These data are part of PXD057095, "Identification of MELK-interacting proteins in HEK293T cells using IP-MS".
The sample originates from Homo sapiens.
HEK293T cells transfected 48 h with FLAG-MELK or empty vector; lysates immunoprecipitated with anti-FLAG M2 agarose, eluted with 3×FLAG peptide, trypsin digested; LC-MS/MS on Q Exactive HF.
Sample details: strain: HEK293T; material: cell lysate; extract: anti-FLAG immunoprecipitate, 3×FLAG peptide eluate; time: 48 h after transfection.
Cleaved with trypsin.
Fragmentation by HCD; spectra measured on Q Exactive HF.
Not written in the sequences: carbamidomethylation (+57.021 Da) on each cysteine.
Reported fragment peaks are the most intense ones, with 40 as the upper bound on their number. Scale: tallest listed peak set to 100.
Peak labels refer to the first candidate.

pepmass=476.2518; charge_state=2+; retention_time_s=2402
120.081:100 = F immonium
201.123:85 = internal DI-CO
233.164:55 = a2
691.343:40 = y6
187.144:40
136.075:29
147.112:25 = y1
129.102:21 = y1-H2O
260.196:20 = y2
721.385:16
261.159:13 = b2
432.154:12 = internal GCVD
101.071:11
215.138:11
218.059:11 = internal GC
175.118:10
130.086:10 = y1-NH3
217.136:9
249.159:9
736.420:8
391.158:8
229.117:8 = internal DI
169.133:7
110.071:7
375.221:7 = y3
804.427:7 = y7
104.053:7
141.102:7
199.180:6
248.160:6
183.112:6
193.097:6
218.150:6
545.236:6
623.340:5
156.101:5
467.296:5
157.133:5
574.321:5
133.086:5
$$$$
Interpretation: FLGCVDIK (0.99)
PTMs: only the fixed ones
Chemical formula: C43H70N10O12S
Calculated monoisotopic mass: 950.4895 Da
Protein: 26S proteasome non-ATPase regulatory subunit 13 (PSMD13, Q9UNM6)
Location: 179-186
Protein's organism: Homo sapiens
Residues the ladder does not order: G3-V5